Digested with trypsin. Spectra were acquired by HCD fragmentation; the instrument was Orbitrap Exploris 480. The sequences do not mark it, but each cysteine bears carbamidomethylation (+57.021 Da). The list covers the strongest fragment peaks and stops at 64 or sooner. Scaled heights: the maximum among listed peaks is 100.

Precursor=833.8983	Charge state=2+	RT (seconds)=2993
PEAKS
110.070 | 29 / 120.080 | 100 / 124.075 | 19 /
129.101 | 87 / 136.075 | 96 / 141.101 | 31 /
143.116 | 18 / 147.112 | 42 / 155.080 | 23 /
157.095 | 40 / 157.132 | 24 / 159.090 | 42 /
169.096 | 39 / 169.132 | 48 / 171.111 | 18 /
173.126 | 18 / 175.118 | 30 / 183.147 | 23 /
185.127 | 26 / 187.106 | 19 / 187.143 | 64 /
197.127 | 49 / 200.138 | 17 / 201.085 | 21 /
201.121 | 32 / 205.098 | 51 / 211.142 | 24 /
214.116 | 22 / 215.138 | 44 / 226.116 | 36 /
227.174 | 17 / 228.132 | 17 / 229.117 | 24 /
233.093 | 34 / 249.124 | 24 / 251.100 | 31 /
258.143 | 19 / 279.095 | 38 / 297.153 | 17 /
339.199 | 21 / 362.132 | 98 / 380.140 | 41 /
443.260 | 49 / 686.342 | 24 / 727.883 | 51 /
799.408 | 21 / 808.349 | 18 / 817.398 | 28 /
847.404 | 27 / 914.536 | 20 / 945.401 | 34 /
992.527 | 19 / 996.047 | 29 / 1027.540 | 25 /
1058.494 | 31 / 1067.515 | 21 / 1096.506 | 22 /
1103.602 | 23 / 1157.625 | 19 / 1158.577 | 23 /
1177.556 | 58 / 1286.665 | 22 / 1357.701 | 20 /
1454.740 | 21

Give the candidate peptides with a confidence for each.
TMEFMDLLNEPAQK [99%]

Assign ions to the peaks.
m/z 147.112: y1 +K
m/z 443.260: y4 +PAQ
m/z 686.342: y6 +NE
m/z 1027.540: y9 +DLL
m/z 1158.577: y10 +M
m/z 233.093: b2 +TM
m/z 362.132: b3 +E
m/z 129.101: y1-H2O
m/z 258.143: y2-NH3
m/z 205.098: a2
m/z 297.153: internal PAQ
m/z 120.080: Imm-F

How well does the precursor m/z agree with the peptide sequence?
The calculated m/z equals 833.8944; accordingly, the error equals +4.7 ppm.